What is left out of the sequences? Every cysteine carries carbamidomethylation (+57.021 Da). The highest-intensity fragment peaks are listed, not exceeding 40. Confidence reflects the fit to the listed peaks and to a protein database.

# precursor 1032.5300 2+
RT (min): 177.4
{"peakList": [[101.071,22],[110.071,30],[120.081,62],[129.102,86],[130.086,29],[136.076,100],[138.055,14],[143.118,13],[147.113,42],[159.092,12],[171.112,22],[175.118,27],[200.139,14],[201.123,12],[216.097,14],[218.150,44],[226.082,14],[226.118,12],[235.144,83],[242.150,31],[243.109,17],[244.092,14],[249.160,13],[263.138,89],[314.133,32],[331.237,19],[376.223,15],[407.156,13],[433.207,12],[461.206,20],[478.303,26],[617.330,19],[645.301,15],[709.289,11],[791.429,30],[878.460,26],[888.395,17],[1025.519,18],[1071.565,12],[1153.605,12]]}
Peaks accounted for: 147.113 [y1 +K] | 218.150 [y2 +A] | 331.237 [y3 +L] | 478.303 [y4 +F] | 791.429 [y7 +PTD] | 878.460 [y8 +S] | 263.138 [b2 +VY] | 376.223 [b3 +L] | 129.102 [y1-H2O] | 130.086 [y1-NH3] | 200.139 [y2-H2O] | 201.123 [y2-NH3] | 235.144 [a2] | 216.097 [int. NE-CO] | 226.082 [int. NE-H2O] | 242.150 [int. LQ] | 243.109 [int. QN] | 244.092 [int. NE] | 314.133 [int. PTD] | 407.156 [int. NEY] | 433.207 [int. FSPT] | 461.206 [int. PTDF] | 101.071 [immonium Q] | 120.081 [immonium F] | 136.076 [immonium Y]
Best hit: VYLQNEYKFSPTDFLAK picked at isotope +1, probability 0.90
Elemental formula: C98H143N21O28
Bonds covered: 8 of 16
Organism: Homo sapiens
Precursor neutral mass: 2063.045 Da (M+1 peak)

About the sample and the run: The sample originates from Homo sapiens. Digestion enzyme: trypsin. The experiment used HCD for fragmentation.